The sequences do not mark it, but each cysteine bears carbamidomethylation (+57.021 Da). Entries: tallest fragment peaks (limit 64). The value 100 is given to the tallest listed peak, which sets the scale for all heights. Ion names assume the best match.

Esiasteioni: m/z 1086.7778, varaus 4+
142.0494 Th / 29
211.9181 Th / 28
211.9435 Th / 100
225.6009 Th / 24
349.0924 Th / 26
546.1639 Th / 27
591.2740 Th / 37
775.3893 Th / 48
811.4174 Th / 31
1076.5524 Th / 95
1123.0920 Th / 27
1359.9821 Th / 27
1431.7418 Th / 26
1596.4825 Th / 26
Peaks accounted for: 591.2740 is y5 | 775.3893 is y7 | 1076.5524 is y10 | 1431.7418 is y13
Top candidate: TTDVTGIIHLPEGVEM(ox)VMPGDNTEM(ox)NVELISTIAIEEGTR [0.20]; TTDVTGIIHLPEGVEM(ox)VM(ox)PGDNTEMNVELISTIAIEEGTR [0.20]; TTDVTGIIHLPEGVEMVM(ox)PGDNTEM(ox)NVELISTIAIEEGTR [0.20]
Positional isomers that this scan does not fully resolve.
Precursor neutral mass: 4343.082 Da

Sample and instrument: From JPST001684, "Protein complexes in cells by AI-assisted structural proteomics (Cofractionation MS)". In terms of species, the sample is from Bacillus subtilis subsp. subtilis str. 168. Digestion was done with trypsin. The data come from Q Exactive.